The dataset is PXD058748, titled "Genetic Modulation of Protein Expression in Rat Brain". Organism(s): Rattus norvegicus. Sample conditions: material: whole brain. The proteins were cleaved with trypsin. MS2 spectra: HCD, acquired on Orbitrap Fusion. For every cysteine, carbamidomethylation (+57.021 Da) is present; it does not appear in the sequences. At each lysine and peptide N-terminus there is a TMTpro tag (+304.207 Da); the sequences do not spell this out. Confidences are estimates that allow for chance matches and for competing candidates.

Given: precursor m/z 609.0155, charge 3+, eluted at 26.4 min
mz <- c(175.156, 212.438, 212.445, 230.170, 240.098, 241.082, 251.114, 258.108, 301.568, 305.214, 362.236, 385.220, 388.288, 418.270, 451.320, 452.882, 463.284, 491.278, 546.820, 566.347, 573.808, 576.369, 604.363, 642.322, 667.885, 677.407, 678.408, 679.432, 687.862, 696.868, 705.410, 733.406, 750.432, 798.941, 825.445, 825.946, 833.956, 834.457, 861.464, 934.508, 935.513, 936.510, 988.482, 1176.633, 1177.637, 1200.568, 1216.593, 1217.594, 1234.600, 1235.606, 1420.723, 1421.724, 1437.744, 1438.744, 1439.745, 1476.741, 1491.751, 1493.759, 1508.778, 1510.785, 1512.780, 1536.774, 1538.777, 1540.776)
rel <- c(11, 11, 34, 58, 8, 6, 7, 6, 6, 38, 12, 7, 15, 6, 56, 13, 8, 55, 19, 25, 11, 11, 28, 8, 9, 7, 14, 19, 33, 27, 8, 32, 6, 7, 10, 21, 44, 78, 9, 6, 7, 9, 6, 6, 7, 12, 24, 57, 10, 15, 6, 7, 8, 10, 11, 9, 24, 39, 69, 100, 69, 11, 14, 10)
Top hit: GEIEQERIDK - about even; or GEIEQERLDK - about even
Explained peaks for the leading candidate:
ion	m/z
y1	451.320
y2	566.347
y3	679.432
y4^2	418.270
y6^2	546.820
y8^2	667.885
b1	362.236
b2	491.278
b3	604.363
b4	733.406
b5	861.464
b7^2	573.808
b9^2	687.862
a2	463.284
a3	576.369
a4	705.410
internal RID	385.220
cleaved tag	305.214